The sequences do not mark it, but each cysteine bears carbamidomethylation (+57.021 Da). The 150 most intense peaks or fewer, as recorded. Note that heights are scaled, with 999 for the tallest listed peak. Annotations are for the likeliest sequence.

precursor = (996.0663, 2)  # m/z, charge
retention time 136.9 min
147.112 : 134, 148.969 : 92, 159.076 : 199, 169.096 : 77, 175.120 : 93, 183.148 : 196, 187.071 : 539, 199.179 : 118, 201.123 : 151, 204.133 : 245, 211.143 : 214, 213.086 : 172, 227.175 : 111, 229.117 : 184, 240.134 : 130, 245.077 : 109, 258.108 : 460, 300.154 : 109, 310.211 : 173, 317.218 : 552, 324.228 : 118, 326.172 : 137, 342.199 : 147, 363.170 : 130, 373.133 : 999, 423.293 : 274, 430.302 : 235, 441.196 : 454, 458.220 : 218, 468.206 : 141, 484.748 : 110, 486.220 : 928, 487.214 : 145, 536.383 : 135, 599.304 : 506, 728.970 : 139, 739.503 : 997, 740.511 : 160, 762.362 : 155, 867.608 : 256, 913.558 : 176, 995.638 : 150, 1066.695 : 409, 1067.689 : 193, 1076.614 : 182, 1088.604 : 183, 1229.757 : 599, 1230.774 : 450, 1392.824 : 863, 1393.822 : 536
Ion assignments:
147.112  y1
204.133  y2
317.218  y3
430.302  y4
739.503  y7
867.608  y8
1066.695  y10
1229.757  y11
1392.824  y12
187.071  b2
258.108  b3
373.133  b4
486.220  b5
599.304  b6
762.362  b7
468.206  b5-H2O
159.076  a2
458.220  a5
183.148  int(PL-CO)
199.179  int(LL-CO)
201.123  int(DL-CO)
211.143  int(PL)
227.175  int(LL)
229.117  int(DL)
300.154  int(ADL)
310.211  int(PLV)
342.199  int(DLL)
423.293  int(PLVI)
536.383  int(PLVII)
740.511  y7 iso1
1067.689  y10 iso1
1393.822  y12 iso1
Putative IDs:
1. DAADLLYYAQKPLVIIGK (0.99)
Calculated mass: 1990.1139 Da; Cleavages seen: 13 of 17

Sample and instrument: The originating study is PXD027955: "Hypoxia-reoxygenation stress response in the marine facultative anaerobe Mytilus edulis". Sample organism: Mytilus edulis. Sample details: material: digestive gland mitochondria; extract: phosphoprotein enrichment; treatment: hypoxia-reoxygenation (10 min anoxia, 15 min reoxygenation). Peptides were generated by digestion with trypsin. What were the spectra measured on? Q Exactive.